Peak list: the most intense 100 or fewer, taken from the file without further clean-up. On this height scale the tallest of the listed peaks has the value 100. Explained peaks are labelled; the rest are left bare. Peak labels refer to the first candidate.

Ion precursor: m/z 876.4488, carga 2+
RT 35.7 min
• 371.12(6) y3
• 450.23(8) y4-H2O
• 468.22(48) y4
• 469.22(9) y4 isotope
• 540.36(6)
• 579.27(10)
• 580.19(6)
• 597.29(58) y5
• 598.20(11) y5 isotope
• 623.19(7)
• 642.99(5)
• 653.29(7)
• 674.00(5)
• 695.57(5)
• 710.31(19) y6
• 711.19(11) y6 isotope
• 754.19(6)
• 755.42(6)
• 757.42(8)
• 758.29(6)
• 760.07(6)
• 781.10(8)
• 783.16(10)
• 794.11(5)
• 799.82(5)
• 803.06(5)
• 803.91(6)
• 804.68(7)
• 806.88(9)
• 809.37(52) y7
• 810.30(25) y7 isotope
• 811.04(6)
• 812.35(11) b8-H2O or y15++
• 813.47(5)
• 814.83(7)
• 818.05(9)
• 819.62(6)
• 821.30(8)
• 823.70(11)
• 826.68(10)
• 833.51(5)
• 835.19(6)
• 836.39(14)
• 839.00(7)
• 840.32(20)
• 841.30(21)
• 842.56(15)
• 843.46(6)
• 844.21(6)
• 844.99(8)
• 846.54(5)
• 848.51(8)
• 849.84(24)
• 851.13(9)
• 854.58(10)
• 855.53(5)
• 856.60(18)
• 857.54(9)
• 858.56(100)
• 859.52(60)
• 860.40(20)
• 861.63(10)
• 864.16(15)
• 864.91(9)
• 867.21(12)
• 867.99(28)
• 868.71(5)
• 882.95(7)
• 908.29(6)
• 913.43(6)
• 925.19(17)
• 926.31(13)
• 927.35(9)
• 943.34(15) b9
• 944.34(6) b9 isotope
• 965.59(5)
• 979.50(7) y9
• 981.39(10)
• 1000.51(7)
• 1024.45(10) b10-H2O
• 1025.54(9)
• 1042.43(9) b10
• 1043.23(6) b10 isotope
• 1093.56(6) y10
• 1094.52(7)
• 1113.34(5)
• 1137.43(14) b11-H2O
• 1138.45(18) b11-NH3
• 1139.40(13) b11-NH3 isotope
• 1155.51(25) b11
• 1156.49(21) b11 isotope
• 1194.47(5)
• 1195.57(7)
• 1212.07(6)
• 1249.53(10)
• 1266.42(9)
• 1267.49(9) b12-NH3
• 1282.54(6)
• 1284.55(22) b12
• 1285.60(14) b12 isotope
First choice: ELNNSTNGIVIEPSEK(+8.01) (0.99)
Mods: a heavy SILAC label on K16
Calculated mass: 1750.8829 Da
Backbone bonds with an ion: 7 of 15
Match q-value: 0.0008
Protein: BTB/POZ domain-containing protein KCTD2 (KCTD2, Q14681)
Residues: 237-252
Protein's organism: Homo sapiens
Observed mass: 1750.883 Da

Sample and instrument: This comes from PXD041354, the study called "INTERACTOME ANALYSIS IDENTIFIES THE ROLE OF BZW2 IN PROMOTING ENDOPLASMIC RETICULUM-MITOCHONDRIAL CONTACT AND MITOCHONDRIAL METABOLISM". Sample origin: Homo sapiens. The sample: strain: HEK293; material: cells; genotype: stable BZW2 expression; extract: anti-FLAG immunoprecipitation. Peptides were produced with trypsin as the protease. Instrument used: Orbitrap Fusion. Fragmentation used: CID. Fragments were measured at unit resolution, so match them within 0.5 m/z.